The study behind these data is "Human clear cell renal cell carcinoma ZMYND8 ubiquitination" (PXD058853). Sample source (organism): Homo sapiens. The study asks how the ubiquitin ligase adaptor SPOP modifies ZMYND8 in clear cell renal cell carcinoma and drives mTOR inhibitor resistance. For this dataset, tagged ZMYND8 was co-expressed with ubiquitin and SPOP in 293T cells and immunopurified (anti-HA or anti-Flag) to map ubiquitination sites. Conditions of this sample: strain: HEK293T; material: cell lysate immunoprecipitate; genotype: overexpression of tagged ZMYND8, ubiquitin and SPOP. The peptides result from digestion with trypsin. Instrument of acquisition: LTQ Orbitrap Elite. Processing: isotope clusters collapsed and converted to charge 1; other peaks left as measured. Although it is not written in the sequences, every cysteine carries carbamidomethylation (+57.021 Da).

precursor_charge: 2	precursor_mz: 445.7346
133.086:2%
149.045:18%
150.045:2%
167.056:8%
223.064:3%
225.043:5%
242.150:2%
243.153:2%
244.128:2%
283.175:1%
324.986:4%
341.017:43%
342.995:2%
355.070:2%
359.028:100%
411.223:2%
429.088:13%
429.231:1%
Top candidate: no peptide assigned
Precursor neutral mass: 889.455 Da